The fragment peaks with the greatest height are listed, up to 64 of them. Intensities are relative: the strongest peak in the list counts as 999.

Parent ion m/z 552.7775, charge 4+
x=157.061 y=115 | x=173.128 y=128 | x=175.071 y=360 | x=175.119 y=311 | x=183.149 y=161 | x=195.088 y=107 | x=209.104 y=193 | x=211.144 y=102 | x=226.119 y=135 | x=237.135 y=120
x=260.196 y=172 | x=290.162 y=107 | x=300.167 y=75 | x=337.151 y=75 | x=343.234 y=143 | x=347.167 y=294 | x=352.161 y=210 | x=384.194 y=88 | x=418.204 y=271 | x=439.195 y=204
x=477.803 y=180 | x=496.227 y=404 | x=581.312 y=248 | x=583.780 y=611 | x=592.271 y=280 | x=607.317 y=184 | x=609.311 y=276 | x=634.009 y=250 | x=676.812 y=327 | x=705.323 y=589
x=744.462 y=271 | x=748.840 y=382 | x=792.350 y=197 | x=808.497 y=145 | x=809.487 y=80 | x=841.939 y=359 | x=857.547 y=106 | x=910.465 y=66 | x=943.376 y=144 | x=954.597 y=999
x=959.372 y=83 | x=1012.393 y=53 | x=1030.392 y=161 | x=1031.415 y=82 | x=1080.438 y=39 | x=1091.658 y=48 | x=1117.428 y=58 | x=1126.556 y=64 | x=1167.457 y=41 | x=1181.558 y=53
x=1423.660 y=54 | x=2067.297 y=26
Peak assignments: 157.06 (b2-H2O), 175.07 (b2), 260.20 (y2), 352.16 (DVH internal), 439.20 (SDVH internal), 477.80 (y8^2), 607.32 (y17^3), 744.46 (y6), 841.94 (y16^2), 857.55 (y7), 910.47 (y17^2), 954.60 (y8), 1091.66 (y9)
Putative IDs: {"SSDVHSSGSSDAHPLLENKLK": "fairly high, 90%"}
PTMs: none
Molecular formula: C92H150N28O35
Precursor error: -0.4 ppm
Share of listed intensity explained: 32%
Protein: Isoform 3 of U2 snRNP-associated SURP motif-containing protein (U2surp, Q6NV83-3)
Position in protein: 18-38
Taxon: Mus musculus
Residues the ladder does not order: D3-V4, S6-A12, L16-K19, L20-K21

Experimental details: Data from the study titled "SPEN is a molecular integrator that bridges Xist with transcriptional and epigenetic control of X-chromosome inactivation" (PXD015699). The biological material was derived from Mus musculus. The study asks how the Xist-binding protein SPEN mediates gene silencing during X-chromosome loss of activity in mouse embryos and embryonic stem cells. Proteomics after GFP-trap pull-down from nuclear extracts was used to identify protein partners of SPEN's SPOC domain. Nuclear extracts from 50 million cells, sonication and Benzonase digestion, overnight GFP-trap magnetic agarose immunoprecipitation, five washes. Conditions of this sample: material: nuclear extract; extract: GFP-trap immunoprecipitate. The enzyme used for digestion was trypsin. These are HCD spectra acquired on Q Exactive HF-X.